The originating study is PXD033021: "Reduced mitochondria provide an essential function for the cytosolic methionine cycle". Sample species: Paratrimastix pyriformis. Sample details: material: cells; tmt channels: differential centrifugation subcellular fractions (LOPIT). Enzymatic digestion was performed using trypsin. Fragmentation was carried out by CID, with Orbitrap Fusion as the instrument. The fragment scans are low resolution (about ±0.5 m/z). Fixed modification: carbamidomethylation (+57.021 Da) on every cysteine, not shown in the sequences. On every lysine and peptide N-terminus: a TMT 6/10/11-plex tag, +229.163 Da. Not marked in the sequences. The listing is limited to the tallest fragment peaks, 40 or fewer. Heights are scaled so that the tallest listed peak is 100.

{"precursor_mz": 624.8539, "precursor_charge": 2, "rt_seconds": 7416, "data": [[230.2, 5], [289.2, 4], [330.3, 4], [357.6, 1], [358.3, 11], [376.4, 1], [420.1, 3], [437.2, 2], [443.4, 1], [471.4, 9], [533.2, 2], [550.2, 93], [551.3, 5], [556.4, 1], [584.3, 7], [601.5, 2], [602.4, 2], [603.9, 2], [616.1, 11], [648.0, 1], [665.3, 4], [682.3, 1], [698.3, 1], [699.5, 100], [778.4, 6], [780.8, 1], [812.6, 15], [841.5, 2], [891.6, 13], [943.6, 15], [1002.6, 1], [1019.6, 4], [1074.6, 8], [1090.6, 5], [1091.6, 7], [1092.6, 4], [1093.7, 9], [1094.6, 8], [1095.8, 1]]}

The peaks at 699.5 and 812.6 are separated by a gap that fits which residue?
The observed gap, 113.1, agrees with the residue mass of leucine or isoleucine (L/I), 113.1.

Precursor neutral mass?
1247.693 Da. Working: subtract the proton mass 1.00728 from the m/z, then multiply by 2.

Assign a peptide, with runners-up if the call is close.
QLLDIMMR
Chance of being right: 99%

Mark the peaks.
y2-NH3 at 289.2, a1 at 330.3, b1 at 358.3, y3-NH3 at 420.1, y3 at 437.2, b2 at 471.4, y4 at 550.2, y4 isotope at 551.3, b3 at 584.3, prec-H2O 2+ at 616.1, y5 at 665.3, b4 at 699.5, y6 at 778.4, b5 at 812.6, y7 at 891.6, b6 at 943.6, b7 at 1074.6

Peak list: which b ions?
b1, b2, b3, b4, b5, b6 and b7.

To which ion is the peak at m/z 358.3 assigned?
Ion b1 is the peak at m/z 358.3: the first residue (Q), charge 1+.